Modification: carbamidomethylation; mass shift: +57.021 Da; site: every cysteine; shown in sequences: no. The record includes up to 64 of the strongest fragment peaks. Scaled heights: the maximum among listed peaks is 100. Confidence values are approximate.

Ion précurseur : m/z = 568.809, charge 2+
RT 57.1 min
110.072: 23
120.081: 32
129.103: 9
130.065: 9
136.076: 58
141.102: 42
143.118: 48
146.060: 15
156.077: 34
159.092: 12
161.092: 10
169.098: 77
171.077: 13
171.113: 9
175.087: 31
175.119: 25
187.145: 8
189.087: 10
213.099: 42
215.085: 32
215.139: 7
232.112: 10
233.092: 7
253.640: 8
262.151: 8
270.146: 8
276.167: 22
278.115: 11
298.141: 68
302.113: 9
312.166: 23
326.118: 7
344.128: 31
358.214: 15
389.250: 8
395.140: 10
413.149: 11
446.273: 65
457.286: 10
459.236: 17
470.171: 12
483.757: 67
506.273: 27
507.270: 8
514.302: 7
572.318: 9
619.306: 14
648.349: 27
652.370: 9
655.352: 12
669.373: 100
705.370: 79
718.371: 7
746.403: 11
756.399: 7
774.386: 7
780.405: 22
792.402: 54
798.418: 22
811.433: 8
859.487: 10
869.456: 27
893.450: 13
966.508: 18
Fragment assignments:
imm H	110.072
imm F	120.081
a2	143.118
y1	156.077
b2	171.113
y2	213.099
internal PAE	298.141
y3	312.166
internal PLF	358.214
y4	459.236
y9 2+	483.757
internal PLFVG	514.302
y5	572.318
y6	669.373
y7-H2O	780.405
y7	798.418
y8	869.456
y9	966.508
Best hit: GIPAEPLFVGH, confident
Mods: none; Formula: C54H81N13O14; Share of listed intensity explained: 40%; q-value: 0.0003; From protein: Beta-hexosaminidase (hexb, A0A8M2BJ34); Residues: 524-534; Peptide ends: one end was not made by the enzyme

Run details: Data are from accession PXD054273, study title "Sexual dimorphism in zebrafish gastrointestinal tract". The origin of the sample is Danio rerio. GI tract homogenized in 1% SDS with sonication; proteins run ~2 cm into 12% SDS-PAGE, in-gel reduction, alkylation and trypsin digestion; peptides extracted with formic acid/acetonitrile; label-free LC-MS/MS on Q Exactive HF. Conditions of this sample: material: gastrointestinal tract. Enzyme: trypsin. These are HCD spectra acquired on Q Exactive HF.